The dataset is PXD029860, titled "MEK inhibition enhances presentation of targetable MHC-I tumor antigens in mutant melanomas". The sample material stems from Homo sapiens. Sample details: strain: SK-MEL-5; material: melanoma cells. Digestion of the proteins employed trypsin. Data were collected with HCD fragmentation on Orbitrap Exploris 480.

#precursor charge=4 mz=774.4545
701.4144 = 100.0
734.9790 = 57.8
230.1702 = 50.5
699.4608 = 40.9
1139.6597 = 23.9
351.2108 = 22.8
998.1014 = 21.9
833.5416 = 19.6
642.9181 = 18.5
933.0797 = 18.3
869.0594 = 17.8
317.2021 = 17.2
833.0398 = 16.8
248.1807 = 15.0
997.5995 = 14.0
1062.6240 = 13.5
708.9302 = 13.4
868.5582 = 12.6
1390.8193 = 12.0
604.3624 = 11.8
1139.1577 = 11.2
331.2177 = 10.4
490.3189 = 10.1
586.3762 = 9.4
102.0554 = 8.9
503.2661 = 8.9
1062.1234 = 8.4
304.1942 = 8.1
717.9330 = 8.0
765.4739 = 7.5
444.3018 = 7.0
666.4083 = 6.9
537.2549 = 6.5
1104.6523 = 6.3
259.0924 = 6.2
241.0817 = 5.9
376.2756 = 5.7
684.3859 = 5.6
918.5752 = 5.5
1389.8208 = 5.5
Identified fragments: 701.4144 y4; 734.9790 b9^2; 230.1702 tag ion; 699.4608 b8^2; 1139.6597 b17-NH3^2; 351.2108 y4^2; 998.1014 b14^2 M+1; 833.5416 b11^2 M+1; 642.9181 b7^2; 933.0797 b13^2; 869.0594 b12^2 M+1; 833.0398 b11^2; 997.5995 b14^2; 1062.6240 b15^2 M+1; 868.5582 b12^2; 604.3624 y3; 1139.1577 b17-H2O^2; 490.3189 y2; 586.3762 b6^2; 102.0554 E immonium; 1062.1234 b15^2; 259.0924 EE internal; 241.0817 EE-H2O internal; 376.2756 y1; 684.3859 y4-NH3
Proposed sequence: [Acetyl]-ATLK[TMT6plex]EK[TMT6plex]LIAPVAEEEATVPNNK[TMT6plex] (prob. 0.99)
Theoretical neutral mass: 3093.7894 Da; Matched intensity: 79%; Bonds covered: 13 of 21; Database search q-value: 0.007; Measured neutral mass: 3093.789 Da; Order taken from the database: A1-K6, P10-V11, A16-V18